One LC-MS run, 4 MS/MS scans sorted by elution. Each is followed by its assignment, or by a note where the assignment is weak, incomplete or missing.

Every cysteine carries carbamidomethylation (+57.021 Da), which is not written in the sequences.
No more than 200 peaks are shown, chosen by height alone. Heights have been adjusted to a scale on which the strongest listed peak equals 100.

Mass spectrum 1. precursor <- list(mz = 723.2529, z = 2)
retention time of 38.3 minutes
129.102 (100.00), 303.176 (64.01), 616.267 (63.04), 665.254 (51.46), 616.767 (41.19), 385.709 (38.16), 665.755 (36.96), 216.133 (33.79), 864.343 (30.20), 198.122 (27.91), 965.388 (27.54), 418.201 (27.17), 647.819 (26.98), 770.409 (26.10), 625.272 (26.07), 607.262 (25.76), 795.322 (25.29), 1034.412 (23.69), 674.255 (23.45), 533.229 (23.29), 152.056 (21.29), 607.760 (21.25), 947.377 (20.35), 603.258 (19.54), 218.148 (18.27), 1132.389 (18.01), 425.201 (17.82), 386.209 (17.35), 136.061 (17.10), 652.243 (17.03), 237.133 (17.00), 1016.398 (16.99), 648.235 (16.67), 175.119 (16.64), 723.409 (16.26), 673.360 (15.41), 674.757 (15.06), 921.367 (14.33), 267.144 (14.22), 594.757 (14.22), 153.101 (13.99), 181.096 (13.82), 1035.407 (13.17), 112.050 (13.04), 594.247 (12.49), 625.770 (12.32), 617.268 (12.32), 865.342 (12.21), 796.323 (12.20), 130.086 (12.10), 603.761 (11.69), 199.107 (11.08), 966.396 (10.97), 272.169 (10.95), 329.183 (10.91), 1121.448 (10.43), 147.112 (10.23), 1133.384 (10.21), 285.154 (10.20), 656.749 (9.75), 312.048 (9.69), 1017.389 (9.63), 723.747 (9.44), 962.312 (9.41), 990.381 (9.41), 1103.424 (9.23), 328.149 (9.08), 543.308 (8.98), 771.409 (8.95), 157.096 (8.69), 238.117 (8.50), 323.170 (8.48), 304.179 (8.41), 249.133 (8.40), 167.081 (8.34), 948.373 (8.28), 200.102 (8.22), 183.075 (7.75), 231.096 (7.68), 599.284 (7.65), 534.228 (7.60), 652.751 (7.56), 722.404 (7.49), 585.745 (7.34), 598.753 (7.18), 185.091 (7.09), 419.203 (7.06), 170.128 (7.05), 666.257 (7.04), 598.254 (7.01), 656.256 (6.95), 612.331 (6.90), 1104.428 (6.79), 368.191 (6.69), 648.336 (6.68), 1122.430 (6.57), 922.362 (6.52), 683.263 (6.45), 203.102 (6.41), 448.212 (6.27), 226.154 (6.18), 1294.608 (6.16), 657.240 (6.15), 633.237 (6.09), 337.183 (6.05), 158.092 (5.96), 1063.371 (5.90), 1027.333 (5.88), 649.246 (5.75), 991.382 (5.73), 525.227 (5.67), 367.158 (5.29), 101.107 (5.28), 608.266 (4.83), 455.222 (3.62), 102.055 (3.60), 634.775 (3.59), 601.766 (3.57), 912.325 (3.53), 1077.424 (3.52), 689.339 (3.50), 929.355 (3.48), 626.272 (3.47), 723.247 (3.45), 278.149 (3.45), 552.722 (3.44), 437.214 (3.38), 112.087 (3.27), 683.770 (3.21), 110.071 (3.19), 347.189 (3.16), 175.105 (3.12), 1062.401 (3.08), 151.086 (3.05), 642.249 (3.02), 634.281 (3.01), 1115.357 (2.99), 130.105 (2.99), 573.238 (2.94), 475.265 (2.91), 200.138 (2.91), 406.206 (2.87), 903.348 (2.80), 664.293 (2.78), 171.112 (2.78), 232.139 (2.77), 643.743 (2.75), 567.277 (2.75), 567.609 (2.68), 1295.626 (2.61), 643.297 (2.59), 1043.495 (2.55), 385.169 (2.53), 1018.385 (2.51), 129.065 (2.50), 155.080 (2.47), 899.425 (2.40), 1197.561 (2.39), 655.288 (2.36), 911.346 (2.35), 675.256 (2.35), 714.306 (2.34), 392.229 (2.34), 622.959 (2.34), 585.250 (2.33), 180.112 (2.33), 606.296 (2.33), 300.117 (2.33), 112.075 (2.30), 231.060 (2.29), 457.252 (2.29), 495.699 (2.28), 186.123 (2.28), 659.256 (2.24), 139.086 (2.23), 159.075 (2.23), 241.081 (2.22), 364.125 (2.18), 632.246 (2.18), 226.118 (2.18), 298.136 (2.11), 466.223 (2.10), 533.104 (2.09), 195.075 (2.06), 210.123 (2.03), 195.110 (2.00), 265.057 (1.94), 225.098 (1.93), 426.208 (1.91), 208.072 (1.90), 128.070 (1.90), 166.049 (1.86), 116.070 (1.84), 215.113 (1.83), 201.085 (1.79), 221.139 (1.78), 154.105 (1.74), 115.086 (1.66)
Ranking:
1) KSS[Phospho]TS[Phospho]FDDDAGR	near certain
Molecular formula: C51H82N16O29P2 | Mass error: +0.3 ppm | Cleavages seen: 9 of 11 | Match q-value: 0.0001
Explained peaks:
- a1, 101.107
- imm. R-NH3, 112.087
- y1-NH3, 158.092
- y1, 175.119
- b2-H2O, 198.122
- b2-NH3, 199.107
- y2-NH3, 215.113
- b2, 216.133
- y2, 232.139
- b3-H3PO4, 285.154
- y3, 303.176
- y3 isotope, 304.179
- y4, 418.201
- y4 isotope, 419.203
- y5, 533.229
- y5 isotope, 534.228
- precursor-H3PO4++, 674.255
- precursor-H3PO4++ isotope, 674.757
- precursor-H3PO4++ 2nd isotope, 675.256
- precursor++, 723.247
- y7, 795.322
- y7 isotope, 796.323
- y8-H3PO4, 864.343
- y8-H3PO4 isotope, 865.342
- y8, 962.312
- y9-H3PO4, 965.388
- y9-H3PO4 isotope, 966.396
- y9, 1063.371
- y10-H3PO4, 1132.389
- y10-H3PO4 isotope, 1133.384

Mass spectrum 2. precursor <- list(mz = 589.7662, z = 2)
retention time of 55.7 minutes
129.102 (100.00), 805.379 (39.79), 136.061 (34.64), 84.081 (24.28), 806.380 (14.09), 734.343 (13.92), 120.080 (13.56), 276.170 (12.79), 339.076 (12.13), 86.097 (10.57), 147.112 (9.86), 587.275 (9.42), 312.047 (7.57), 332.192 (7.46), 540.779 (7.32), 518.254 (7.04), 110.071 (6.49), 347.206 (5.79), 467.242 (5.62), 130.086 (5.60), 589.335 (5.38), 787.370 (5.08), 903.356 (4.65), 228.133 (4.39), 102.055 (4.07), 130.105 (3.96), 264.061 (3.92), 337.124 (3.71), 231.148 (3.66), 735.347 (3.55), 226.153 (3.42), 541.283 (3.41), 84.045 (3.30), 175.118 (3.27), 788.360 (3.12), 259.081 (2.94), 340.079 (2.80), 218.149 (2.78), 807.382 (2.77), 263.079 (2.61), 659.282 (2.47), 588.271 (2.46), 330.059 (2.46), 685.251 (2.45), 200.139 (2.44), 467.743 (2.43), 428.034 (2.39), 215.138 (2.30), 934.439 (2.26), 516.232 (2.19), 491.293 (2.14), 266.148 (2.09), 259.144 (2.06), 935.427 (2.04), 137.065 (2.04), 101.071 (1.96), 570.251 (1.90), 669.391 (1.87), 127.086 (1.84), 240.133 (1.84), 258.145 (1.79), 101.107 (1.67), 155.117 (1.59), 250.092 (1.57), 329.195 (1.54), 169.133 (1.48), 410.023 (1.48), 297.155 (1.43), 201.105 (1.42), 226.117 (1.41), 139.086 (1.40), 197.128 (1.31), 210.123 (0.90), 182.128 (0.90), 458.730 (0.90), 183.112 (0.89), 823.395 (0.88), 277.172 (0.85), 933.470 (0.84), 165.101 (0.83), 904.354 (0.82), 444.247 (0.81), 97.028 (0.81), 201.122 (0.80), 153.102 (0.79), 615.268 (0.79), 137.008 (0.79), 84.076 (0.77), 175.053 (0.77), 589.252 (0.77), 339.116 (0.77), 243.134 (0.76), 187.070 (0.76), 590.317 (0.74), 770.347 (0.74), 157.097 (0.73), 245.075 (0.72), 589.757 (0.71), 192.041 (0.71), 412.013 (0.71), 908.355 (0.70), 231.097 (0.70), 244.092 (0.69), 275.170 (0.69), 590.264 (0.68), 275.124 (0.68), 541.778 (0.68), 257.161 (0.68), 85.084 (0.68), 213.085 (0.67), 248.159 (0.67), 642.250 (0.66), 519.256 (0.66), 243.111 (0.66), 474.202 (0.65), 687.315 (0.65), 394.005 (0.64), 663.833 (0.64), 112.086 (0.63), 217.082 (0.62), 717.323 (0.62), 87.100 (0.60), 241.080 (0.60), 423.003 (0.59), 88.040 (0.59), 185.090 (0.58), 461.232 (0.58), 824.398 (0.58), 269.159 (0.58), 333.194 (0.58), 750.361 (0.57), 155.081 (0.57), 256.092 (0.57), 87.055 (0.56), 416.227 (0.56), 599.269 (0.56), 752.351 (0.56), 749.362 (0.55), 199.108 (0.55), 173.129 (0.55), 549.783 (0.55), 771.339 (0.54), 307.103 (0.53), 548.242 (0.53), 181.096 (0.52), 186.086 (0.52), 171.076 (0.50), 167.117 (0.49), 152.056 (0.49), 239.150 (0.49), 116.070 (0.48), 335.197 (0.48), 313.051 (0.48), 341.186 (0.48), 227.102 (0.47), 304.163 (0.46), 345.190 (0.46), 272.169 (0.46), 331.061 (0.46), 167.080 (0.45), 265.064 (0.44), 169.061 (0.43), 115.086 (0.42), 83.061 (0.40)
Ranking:
1) FKAFS[Phospho]GEGQK	near certain
Molecular formula: C50H76N13O18P | Mass error: +0.8 ppm | Cleavages seen: 9 of 9 | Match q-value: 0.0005
Explained peaks:
- imm. E-H2O, 84.045
- imm. K-NH3, 84.081
- imm. K-NH3 isotope, 85.084
- imm. Q, 101.071
- imm. K, 101.107
- imm. E, 102.055
- imm. F, 120.080
- y1-H2O, 129.102
- y1-NH3, 130.086
- y1-H2O isotope, 130.105
- y1, 147.112
- internal GEG, 244.092
- y2-H2O, 257.161
- y2-NH3, 258.145
- b2-NH3, 259.144
- y2, 275.170
- b2, 276.170
- b2 isotope, 277.172
- b3-H2O, 329.195
- y3, 332.192
- y3 isotope, 333.194
- b3, 347.206
- y4, 461.232
- y9-H3PO4++, 467.242
- y9-H3PO4++ isotope, 467.743
- y9++, 516.232
- y5, 518.254
- y5 isotope, 519.256
- precursor-H3PO4++, 540.779
- precursor-H3PO4++ isotope, 541.283
- y6-H3PO4, 587.275
- y6, 685.251
- y7-H3PO4, 734.343
- y7-H3PO4 isotope, 735.347
- b7-H3PO4, 749.362
- y8-H3PO4, 805.379
- y8-H3PO4 isotope, 806.380
- y8-H3PO4 2nd isotope, 807.382
- y8, 903.356
- y8 isotope, 904.354
- y9-H3PO4, 933.470
- b9-H3PO4, 934.439

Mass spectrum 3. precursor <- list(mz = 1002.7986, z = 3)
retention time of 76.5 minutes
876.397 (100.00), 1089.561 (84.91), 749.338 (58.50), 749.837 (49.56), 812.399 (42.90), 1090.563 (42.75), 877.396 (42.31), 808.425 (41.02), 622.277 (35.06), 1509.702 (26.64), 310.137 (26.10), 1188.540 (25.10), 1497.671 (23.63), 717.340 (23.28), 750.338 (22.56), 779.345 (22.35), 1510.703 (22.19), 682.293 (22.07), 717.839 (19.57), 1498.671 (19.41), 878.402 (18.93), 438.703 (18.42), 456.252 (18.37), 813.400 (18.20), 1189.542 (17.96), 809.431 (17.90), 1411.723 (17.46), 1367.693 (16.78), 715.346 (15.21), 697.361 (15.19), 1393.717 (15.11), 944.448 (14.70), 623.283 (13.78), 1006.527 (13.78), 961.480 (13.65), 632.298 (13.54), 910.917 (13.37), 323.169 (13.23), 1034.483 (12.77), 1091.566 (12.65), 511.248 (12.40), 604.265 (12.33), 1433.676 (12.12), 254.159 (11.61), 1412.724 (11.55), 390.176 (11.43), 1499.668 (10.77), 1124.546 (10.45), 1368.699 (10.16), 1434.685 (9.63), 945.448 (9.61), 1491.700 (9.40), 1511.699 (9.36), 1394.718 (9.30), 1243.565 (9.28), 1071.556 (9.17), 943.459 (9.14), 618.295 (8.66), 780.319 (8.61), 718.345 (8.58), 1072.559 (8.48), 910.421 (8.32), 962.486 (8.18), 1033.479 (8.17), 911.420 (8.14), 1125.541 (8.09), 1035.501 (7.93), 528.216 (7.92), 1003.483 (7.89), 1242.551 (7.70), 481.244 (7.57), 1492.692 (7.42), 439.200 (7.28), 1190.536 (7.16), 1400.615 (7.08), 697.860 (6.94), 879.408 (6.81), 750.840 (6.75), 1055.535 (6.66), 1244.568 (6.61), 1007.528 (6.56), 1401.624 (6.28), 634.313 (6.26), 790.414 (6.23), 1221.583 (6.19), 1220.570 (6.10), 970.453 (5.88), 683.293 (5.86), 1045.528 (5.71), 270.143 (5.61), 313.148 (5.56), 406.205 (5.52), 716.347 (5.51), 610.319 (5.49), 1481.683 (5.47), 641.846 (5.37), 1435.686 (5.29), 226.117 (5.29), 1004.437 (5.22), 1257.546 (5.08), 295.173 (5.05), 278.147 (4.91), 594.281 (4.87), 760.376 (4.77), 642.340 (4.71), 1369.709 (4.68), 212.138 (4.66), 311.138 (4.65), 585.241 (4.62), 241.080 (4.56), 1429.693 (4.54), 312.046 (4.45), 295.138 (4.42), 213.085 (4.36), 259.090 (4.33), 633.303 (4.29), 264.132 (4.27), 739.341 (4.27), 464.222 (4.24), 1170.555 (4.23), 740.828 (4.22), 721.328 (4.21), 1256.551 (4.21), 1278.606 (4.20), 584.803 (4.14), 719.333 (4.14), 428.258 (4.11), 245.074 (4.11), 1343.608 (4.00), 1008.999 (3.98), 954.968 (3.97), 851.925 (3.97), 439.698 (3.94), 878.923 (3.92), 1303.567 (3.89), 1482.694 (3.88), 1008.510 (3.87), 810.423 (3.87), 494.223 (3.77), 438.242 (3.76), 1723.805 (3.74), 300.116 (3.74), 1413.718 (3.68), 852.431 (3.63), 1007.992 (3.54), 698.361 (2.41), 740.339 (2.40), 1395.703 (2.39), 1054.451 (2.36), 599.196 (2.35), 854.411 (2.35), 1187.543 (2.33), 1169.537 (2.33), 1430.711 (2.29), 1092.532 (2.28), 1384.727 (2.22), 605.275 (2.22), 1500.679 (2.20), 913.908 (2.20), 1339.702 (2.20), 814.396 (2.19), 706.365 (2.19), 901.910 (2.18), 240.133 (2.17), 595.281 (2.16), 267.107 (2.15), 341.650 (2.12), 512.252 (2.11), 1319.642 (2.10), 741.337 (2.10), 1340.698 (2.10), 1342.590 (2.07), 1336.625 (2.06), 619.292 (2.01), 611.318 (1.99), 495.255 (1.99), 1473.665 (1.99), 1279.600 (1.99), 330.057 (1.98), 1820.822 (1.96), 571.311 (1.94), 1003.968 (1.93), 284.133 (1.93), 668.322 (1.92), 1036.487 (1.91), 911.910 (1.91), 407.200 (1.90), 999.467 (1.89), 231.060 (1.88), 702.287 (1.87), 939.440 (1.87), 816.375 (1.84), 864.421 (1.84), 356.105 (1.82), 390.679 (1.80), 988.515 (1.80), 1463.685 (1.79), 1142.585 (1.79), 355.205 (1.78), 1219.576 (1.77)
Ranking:
1) RPTTPGPTPTT[Phospho]PPQPPDPSQPPPGPM[Oxidation]QH	near certain
Molecular formula: C128H197N36O44PS | Mass error: -0.1 ppm | Cleavages seen: 16 of 27 | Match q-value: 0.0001
Explained peaks:
- internal PD, 213.085
- internal PQ, 226.117
- b2, 254.159
- y2-NH3, 267.107
- y2, 284.133
- internal PSQ-H2O, 295.138
- internal DPS, 300.116
- internal PPD, 310.137
- internal PPD isotope, 311.138
- internal PSQ, 313.148
- internal PPQ, 323.169
- y6++, 341.650
- b3, 355.205
- y7++, 390.176
- y7++ isotope, 390.679
- a4, 428.258
- b4-H2O, 438.242
- y8++, 438.703
- y8++ isotope, 439.200
- y8++ 2nd isotope, 439.698
- b4, 456.252
- y4-CH4SO, 464.222
- y9-NH3++, 494.223
- b10-NH3++, 495.255
- y4, 528.216
- y5, 585.241
- y6-CH4SO, 618.295
- internal PPDPSQ, 622.277
- internal PPDPSQ isotope, 623.283
- internal PPQPPD, 632.298
- internal PPQPPD isotope, 633.303
- y6, 682.293
- y6 isotope, 683.293
- b14-H3PO4++, 706.365
- y7-CH4SO, 715.346
- y7-CH4SO isotope, 716.347
- y14-CH4SO++, 717.340
- y14-CH4SO++ isotope, 717.839
- y14-CH4SO++ 2nd isotope, 718.345
- y14-NH3++, 740.828
- y14++, 749.338
- y14++ isotope, 749.837
- y14++ 2nd isotope, 750.338
- y14++ 3rd isotope, 750.840
- y7, 779.345
- b8-H2O, 790.414
- b8, 808.425
- b8 isotope, 809.431
- y8-CH4SO, 812.399
- y8-CH4SO isotope, 813.400
- y8-CH4SO 2nd isotope, 814.396
- y8, 876.397
- y8 isotope, 877.396
- y8 2nd isotope, 878.402
- y8 3rd isotope, 879.408
- y17-NH3++, 901.910
- y17++, 910.421
- y17++ isotope, 910.917
- y17++ 2nd isotope, 911.420
- b10-H2O, 988.515
- b10, 1006.527
- b10 isotope, 1007.528
- b11-H3PO4, 1089.561
- b11-H3PO4 isotope, 1090.563
- b11-H3PO4 2nd isotope, 1091.566
- y11-CH4SO, 1124.546
- y11-CH4SO isotope, 1125.541
- b11-H2O, 1169.537
- b11, 1187.543
- y11, 1188.540
- y11 isotope, 1189.542
- y11 2nd isotope, 1190.536
- y12, 1303.567
- y13-CH4SO, 1336.625
- y13, 1400.615
- y13 isotope, 1401.624
- b14-H3PO4, 1411.723
- b14-H3PO4 isotope, 1412.724
- b14-H3PO4 2nd isotope, 1413.718
- y14-CH4SO, 1433.676
- y14-CH4SO isotope, 1434.685
- y14-CH4SO 2nd isotope, 1435.686
- b14-H2O, 1491.700
- b14-H2O isotope, 1492.692
- y14, 1497.671
- y14 isotope, 1498.671
- y14 2nd isotope, 1499.668
- y14 3rd isotope, 1500.679
- b14, 1509.702
- b14 isotope, 1510.703
- b14 2nd isotope, 1511.699

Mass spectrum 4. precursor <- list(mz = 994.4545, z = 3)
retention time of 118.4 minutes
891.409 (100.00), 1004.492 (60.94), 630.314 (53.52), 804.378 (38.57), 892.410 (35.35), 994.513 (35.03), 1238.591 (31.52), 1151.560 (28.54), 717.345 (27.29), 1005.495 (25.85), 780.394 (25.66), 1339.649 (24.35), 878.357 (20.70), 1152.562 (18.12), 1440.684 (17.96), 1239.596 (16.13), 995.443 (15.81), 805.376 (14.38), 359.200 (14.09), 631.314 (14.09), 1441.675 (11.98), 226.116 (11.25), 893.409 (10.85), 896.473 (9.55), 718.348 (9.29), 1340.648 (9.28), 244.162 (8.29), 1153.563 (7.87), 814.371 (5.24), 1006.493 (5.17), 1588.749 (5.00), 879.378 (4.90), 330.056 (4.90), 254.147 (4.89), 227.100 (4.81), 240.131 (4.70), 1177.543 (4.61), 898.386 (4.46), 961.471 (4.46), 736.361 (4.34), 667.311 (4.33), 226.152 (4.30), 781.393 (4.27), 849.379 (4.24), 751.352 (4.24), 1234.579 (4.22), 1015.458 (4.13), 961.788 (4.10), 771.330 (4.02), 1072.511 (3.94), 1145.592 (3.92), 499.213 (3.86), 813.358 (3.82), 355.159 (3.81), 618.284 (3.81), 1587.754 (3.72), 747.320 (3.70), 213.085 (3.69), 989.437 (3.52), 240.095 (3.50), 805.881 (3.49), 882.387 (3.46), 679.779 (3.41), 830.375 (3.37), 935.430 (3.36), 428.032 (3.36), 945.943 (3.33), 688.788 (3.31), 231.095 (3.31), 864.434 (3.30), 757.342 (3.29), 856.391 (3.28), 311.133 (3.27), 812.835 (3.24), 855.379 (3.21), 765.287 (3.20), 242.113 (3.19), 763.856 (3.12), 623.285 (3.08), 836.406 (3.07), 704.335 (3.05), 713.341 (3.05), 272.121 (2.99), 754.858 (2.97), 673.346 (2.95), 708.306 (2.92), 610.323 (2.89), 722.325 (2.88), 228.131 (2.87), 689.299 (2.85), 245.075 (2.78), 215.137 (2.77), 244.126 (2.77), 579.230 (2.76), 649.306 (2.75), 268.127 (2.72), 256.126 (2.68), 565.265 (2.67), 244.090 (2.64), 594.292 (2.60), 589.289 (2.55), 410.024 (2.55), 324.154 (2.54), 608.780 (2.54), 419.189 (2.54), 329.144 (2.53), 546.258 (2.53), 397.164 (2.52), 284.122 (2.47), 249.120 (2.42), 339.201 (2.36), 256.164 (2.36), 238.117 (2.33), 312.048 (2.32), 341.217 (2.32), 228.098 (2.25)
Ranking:
1) TS[Phospho]PGRADLPGSSSTFTTSFISSSPSSPSR	likely
2) T[Phospho]SPGRADLPGSSSTFTTSFISSSPSSPSR	long shot
Localization is not certain.
Explained peaks for the first candidate:
- internal PGS, 242.113
- internal TF, 249.120
- b3-H3PO4, 268.127
- internal SSP, 272.121
- internal PGSS, 329.144
- y3, 359.200
- b5, 579.230
- internal PGRADL, 610.323
- y6, 630.314
- y6 isotope, 631.314
- b7-H3PO4, 667.311
- b14-H2O++, 688.788
- y7, 717.345
- y7 isotope, 718.348
- b7, 765.287
- b15++, 771.330
- b8-H3PO4, 780.394
- b8-H3PO4 isotope, 781.393
- y8, 804.378
- y8 isotope, 805.376
- y9, 891.409
- y9 isotope, 892.410
- y9 2nd isotope, 893.409
- precursor-H3PO4+++, 961.788
- y10, 1004.492
- y10 isotope, 1005.495
- y10 2nd isotope, 1006.493
- y11, 1151.560
- y11 isotope, 1152.562
- y11 2nd isotope, 1153.563
- y12, 1238.591
- y12 isotope, 1239.596
- y13, 1339.649
- y13 isotope, 1340.648
- y14, 1440.684
- y14 isotope, 1441.675
- y15, 1587.754
- y15 isotope, 1588.749

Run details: Species in the dataset: Macaca mulatta and Rattus norvegicus. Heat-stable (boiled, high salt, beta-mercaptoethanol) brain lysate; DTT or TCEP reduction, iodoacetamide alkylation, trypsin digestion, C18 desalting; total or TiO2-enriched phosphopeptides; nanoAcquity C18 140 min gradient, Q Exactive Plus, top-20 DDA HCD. Proteins were proteolysed with trypsin.